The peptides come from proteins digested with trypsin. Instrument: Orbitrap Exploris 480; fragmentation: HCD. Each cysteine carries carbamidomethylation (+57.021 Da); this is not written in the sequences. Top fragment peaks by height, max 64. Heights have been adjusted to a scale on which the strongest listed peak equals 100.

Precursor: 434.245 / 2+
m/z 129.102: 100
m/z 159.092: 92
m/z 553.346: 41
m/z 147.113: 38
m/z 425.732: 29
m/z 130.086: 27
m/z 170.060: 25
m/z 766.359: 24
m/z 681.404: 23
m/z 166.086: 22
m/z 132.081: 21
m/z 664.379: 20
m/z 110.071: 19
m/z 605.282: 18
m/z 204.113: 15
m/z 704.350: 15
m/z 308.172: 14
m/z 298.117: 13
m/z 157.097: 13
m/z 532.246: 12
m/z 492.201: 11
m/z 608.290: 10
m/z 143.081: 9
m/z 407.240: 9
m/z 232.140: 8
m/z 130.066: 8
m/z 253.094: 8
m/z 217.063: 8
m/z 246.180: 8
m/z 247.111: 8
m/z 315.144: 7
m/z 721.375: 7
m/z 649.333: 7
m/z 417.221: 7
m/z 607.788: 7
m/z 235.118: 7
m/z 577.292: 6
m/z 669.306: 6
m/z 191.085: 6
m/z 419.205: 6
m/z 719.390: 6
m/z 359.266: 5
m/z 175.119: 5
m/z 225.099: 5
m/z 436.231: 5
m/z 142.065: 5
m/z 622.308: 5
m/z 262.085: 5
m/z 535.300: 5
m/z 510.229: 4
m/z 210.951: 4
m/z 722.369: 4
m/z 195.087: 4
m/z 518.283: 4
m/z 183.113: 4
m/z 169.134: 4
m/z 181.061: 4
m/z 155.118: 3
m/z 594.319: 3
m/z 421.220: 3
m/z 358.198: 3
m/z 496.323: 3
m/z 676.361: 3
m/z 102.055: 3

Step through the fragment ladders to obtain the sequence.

At charge 2+, a precursor m/z of 434.245 gives a neutral mass of 866.475 Da.

The y ladder begins at 19.018 (water plus a proton) and is read from the C-terminus:
y1 147.113: +128.095 = K
y2 246.180: +99.067 = V
y3 359.266: +113.086 = L/I
y4 496.323: +137.057 = H
y5 553.346: +57.023 = G
y6 681.404: +128.058 = Q
MH+ - last y ion: 186.08 = W

b series read N-terminus first; origin at a proton (1.007):
b2 315.144: +314.137 = a gap that fits Q + W (order open)
b(n) 622.308: +307.164 = a stretch of undetermined residues
b(n) 721.375: +99.067 = V
Final b -> MH+ less water: 128.10 = K

Match = WQGHLVK, mass (calc.) = 866.476 Da. These steps cannot tell L from I.

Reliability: confident, 99%
Assignments:
y1-H2O 129.102
W immonium 159.092
y5 553.346
y1 147.113
precursor-NH3(2+) 425.732
y1-NH3 130.086
y6 681.404
y6-NH3 664.379
H immonium 110.071
b5-NH3 605.282
b6-NH3 704.350
internal GHL 308.172
b2-NH3 298.117
b4-NH3 492.201
internal GHLV 407.240
y2 246.180
b2 315.144
b6 721.375
y3 359.266
internal QGHL 436.231
b5 622.308
internal GH 195.087
y4 496.323